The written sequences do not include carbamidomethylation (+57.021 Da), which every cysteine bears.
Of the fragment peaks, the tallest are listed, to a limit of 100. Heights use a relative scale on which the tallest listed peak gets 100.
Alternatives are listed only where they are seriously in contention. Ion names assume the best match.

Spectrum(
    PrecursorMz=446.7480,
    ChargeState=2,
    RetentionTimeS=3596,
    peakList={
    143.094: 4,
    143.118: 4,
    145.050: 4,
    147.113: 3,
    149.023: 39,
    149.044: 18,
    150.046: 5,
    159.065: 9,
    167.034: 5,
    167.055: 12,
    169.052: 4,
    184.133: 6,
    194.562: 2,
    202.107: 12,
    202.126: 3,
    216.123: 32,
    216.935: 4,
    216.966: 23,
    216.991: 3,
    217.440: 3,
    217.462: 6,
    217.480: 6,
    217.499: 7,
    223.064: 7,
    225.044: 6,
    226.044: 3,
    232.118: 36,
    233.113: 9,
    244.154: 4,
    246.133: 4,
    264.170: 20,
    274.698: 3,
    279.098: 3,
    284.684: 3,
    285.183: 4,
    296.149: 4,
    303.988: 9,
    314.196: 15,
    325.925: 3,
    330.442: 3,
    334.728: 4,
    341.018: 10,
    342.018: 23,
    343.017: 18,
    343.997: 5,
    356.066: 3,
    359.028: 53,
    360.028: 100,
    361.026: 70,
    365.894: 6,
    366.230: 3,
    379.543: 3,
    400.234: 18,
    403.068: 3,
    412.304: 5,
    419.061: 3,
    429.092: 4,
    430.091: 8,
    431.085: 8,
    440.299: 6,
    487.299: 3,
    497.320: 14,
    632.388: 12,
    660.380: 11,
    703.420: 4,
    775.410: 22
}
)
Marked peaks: 233.113 is y2 +DV | 440.299 is b4 | 497.320 is b5 +G | 660.380 is b6 +Y | 775.410 is b7 +D | 412.304 is a4 | 632.388 is a6
Peptide: RGLIGYDV
Match probability: 90%
Modified residues: none
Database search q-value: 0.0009
Neutral mass: 891.481 Da
Residues the ladder does not order: R1-I4

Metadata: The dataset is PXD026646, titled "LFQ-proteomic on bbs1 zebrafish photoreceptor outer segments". The specimen is from Danio rerio. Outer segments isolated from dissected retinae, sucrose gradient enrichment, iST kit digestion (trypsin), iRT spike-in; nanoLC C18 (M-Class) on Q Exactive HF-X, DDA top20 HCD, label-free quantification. The sample: material: photoreceptor outer segments (retina); genotype: wild type sibling; time: adult, 5 months; extract: sucrose gradient enriched outer segments. enzyme=trypsin. Fragmentation by HCD.